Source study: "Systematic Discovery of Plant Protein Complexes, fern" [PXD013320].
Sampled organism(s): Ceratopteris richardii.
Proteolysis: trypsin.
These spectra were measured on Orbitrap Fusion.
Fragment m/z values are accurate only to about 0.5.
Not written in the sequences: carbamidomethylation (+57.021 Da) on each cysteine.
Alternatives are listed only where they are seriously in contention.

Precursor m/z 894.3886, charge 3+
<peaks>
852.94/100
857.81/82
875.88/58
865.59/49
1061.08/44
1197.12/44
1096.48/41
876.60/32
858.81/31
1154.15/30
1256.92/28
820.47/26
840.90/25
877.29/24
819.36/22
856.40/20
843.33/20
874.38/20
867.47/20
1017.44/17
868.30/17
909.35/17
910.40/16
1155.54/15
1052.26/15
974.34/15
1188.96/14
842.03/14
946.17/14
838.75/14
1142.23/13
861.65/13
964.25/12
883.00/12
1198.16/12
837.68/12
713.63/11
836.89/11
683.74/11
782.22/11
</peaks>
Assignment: GTESDASSELPTEM(ox)QEPQEDSNRK
Assignment confidence: high, 90%
Other candidates: nothing close
Precursor error: +1.3 ppm; Explained intensity: 30%; Bond coverage: 8 of 23; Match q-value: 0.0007; Protein match: Uncharacterized protein (KP509_13G045000, A0A8T2TD74); Order not shown by the fragments: G1-S4, P11-P17, Q18-K24
Identified fragments: y14²⁺ (852.94) | y18²⁺ (1061.08) | y19²⁺ (1096.48) | y7 (876.60) | y20²⁺ (1154.15) | y17²⁺ (1017.44) | y15²⁺ (909.35) | y16²⁺ (974.34)